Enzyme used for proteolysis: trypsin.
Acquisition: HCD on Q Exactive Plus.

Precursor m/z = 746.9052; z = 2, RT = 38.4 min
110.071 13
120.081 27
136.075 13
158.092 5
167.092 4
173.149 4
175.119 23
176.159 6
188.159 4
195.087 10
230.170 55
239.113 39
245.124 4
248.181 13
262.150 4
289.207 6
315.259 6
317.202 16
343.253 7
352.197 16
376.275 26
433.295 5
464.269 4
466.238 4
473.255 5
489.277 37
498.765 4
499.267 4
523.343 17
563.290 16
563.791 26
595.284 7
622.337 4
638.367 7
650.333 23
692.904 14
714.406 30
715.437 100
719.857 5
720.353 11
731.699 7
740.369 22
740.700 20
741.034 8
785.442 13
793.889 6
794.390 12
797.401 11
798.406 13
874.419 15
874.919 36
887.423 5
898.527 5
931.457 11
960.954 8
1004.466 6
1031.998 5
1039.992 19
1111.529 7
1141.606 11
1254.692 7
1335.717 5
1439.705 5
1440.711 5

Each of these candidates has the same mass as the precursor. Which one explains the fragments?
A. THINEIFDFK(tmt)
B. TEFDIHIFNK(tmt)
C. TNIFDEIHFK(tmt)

A
Match counts for b and y ions: 11 for A, 1 for B and 2 for C.

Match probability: 99%
Annotation: 376.275: y1 | 523.343: y2 | 638.367: y3 | 785.442: y4 | 898.527: y5 | 1141.606: y7 | 1254.692: y8 | 239.113: b2 | 352.197: b3 | 466.238: b4 | 595.284: b5 | 110.071: Imm-H | 120.081: Imm-F | 230.170: cleaved tag